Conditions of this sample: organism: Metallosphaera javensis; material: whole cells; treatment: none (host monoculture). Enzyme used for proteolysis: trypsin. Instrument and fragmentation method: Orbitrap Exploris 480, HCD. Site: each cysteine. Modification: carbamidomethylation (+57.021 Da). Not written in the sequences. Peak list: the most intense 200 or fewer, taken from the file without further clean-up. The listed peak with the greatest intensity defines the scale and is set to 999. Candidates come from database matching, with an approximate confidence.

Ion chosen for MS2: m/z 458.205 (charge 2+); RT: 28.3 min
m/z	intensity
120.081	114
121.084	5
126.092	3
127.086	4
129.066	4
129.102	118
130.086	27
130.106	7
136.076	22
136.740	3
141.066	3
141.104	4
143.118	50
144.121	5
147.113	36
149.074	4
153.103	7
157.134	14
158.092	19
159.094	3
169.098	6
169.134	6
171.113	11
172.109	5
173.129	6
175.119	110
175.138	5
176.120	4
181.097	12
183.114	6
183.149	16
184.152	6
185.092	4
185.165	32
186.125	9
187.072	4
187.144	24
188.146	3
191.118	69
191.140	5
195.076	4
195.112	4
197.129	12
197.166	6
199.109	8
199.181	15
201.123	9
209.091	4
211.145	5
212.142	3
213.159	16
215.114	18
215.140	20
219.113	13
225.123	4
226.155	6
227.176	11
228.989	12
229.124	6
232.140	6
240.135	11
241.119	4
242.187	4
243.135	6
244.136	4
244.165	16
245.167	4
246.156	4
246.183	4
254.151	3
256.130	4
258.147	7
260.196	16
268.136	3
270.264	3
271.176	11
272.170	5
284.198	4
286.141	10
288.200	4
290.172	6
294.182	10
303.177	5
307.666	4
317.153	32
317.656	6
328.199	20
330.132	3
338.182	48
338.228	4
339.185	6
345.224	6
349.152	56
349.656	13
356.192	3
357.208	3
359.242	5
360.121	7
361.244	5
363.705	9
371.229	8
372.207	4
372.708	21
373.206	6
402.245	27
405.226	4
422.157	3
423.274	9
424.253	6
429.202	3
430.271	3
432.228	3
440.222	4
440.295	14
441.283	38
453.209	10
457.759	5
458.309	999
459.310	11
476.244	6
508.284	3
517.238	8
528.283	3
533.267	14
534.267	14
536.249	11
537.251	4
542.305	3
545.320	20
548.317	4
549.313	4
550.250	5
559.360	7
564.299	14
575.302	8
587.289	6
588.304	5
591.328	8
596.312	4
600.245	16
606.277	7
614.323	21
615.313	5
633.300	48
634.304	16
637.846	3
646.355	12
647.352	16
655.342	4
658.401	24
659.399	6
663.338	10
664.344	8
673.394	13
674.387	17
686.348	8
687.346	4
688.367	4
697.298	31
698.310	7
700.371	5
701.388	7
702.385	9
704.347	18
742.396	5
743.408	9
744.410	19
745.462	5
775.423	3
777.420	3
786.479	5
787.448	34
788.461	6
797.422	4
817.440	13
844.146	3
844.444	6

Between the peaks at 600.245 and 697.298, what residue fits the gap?
The residue matching the gap of 97.053 is proline (P), residue mass 97.053.

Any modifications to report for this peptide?
Yes, as follows: oxidation on M4.

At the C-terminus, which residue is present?
Arginine (R)

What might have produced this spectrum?
AFPM[Oxidation]DYR
Chance of being right: 98%

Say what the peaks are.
[(120.08, "immonium F"), (175.12, "y1"), (191.12, "a2"), (349.15, "y5++"), (633.30, "y5-CH4SO"), (338.18, "y2"), (317.15, "y5-CH4SO++"), (697.30, "y5"), (136.08, "immonium Y"), (158.09, "y1-NH3"), (600.25, "y4"), (634.30, "y5-CH4SO iso1"), (349.66, "y5++ iso1"), (219.11, "b2"), (536.25, "y4-CH4SO"), (453.21, "y3"), (360.12, "internal PM[Oxidation]D"), (339.19, "y2 iso1"), (317.66, "y5-CH4SO++ iso1"), (121.08, "immonium F iso1"), (176.12, "y1 iso1"), (537.25, "y4-CH4SO iso1"), (159.09, "y1-NH3 iso1")]

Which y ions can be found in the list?
y1, y2, y3, y4 and y5.

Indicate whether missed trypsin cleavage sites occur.
No.

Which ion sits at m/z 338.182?
Ion: y2. m/z: 338.182. Corresponds to the last 2 residues (YR), charge 1+.

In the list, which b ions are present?
b2.